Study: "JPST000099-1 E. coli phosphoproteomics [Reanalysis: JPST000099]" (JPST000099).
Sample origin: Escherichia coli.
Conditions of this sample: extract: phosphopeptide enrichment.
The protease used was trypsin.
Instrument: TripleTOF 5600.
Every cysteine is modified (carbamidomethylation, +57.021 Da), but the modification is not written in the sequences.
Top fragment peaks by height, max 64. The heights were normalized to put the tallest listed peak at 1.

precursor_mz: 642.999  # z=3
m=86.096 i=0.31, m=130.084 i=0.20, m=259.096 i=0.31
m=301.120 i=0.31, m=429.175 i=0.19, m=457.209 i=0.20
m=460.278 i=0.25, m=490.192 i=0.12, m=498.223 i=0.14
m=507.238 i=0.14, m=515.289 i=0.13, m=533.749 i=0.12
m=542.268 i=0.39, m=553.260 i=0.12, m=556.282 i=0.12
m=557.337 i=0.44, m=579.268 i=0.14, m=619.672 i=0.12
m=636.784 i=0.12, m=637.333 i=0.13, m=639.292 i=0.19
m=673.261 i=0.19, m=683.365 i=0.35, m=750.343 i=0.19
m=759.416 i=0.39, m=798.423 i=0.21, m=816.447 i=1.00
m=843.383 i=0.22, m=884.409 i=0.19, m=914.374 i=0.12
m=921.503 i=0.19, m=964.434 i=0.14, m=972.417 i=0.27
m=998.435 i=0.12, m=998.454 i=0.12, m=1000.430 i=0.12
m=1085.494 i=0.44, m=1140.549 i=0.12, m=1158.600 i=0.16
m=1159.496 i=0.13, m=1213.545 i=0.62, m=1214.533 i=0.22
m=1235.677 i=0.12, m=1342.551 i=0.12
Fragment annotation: 460.278: y4, 557.337: y5, 759.416: y7, 816.447: y8, 1158.600: y11, 301.120: b3, 429.175: b4, 884.409: b8, 998.454: b9, 130.084: y1-NH3, 798.423: y8-H2O, 637.333: prec-NH3³⁺, 86.096: immonium L/I
Sequence: DGQQLNLDNIGTTPLAEK, probability 0.99
Modified residues: none
Theoretical neutral mass: 1925.9694 Da
Share of listed intensity explained: 39%
From protein: Uncharacterized protein YjjA (yjjA, P18390)
Position in protein: 129-146
Species: Escherichia coli
Stretches of unproven order: D1-Q3, L5-L7, L15-K18